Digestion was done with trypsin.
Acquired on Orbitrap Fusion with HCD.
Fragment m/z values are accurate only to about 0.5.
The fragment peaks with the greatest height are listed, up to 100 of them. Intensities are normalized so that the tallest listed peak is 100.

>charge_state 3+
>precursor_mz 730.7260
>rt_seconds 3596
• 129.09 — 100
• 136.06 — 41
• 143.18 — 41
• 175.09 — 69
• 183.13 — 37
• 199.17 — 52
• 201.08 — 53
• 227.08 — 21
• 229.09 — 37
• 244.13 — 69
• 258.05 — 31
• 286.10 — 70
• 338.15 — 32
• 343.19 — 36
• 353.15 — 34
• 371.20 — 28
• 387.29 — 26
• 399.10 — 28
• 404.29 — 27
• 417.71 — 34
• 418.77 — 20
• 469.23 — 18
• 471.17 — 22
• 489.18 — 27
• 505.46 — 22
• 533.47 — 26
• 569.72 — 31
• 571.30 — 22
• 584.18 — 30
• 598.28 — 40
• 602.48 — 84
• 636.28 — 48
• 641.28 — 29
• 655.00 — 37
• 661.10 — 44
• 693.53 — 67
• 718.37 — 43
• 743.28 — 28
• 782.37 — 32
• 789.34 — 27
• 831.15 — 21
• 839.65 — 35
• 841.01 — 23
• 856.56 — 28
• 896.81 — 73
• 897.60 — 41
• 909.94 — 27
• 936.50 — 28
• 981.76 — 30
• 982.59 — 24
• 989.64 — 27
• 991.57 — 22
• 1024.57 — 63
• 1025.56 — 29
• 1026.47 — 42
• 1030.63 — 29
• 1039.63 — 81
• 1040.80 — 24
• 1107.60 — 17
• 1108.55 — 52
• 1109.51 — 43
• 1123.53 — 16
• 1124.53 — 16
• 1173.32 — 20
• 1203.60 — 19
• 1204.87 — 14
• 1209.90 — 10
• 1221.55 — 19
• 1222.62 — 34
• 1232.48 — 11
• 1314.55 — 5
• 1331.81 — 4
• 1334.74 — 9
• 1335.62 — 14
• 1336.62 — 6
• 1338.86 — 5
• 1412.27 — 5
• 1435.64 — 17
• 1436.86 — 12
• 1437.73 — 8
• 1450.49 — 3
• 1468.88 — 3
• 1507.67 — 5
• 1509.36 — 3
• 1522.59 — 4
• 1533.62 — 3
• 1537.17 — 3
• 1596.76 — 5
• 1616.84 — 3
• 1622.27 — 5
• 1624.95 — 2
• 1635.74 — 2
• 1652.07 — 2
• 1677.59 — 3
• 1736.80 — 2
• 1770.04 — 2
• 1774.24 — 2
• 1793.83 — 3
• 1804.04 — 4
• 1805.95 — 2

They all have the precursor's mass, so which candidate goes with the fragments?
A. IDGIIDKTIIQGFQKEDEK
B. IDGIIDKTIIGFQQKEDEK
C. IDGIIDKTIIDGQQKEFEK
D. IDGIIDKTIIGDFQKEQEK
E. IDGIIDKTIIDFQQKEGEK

Option: D; peptide: IDGIIDKTIIGDFQKEQEK.

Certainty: near certain, 99%
Matched peaks: 129.09 y1-H2O, 201.08 a2, 229.09 b2, 258.05 a3, 286.10 b3, 371.20 a4, 387.29 y3-NH3, 399.10 b4, 404.29 y3, 598.28 y15^3, 655.00 y17^3, 661.10 y5, 718.37 y12^2, 782.37 y13^2, 789.34 y6, 831.15 y14-H2O^2, 856.56 b8, 896.81 y15^2, 936.50 y7, 981.76 y17^2, 1108.55 y9, 1109.51 y9 M+1, 1203.60 y10-H2O, 1221.55 y10, 1334.74 y11, 1435.64 y12, 1770.04 b16-NH3